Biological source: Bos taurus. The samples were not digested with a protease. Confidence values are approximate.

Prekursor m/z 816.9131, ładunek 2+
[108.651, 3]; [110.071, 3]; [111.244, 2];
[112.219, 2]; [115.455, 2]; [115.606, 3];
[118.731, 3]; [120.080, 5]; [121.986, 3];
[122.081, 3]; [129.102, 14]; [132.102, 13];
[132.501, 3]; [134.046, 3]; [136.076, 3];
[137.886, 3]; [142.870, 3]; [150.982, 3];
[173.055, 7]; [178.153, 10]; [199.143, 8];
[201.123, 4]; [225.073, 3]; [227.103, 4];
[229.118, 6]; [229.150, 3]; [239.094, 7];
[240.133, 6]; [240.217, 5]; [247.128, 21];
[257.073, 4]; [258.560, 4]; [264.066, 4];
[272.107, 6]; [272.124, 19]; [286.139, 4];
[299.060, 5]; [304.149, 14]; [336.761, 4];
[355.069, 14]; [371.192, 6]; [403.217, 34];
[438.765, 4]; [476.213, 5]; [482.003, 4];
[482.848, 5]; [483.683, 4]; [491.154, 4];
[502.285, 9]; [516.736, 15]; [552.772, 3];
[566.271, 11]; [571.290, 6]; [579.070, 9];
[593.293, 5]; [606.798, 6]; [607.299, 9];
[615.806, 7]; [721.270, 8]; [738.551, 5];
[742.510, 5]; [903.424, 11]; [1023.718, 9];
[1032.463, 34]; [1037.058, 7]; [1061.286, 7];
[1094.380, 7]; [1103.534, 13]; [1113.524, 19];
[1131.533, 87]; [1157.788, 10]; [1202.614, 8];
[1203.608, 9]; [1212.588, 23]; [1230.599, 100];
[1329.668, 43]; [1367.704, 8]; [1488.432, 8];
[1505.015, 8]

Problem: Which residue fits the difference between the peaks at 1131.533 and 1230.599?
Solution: A gap of 99.066 fits valine (V), residue mass 99.068.

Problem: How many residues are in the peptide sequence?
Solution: Its length is 15 residues.

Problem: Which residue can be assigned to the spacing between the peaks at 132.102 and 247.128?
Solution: Delta = 115.026; match: aspartate (D) (residue mass 115.027).

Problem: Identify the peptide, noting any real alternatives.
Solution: EKMSINAEEVVVGDL
Estimated confidence: 99%
Other possibilities: none

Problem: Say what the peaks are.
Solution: 1230.599 b11 | 1131.533 b10 | 1329.668 b12 | 1032.463 b9 | 403.217 y4 | 1212.588 b11-18 | 247.128 y2 | 272.124 VGD internal | 1113.524 b10-18 | 516.736 b9^2 | 304.149 y3 | 1103.534 a10 | 132.102 y1 | 903.424 b8 | 566.271 b10^2 | 502.285 y5 | 199.143 VV internal | 615.806 b11^2 | 173.055 GD internal | 240.133 b2-18 | 371.192 VVGD internal | 571.290 b5-18 | 229.118 y2-18 | 606.798 b11-18^2 | 476.213 b4 | 286.139 y3-18 | 201.123 SI internal

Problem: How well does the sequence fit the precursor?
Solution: That is an error of +2.5 ppm, since the calculated m/z is 816.9111.

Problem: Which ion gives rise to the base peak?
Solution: For m/z 1230.599, the assignment is b11: the first 11 residues (EKMSINAEEVV), charge 1+.

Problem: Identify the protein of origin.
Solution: Sodium/potassium-transporting ATPase subunit alpha-1 (ATP1A1, Q08DA1), residues 174 to 188.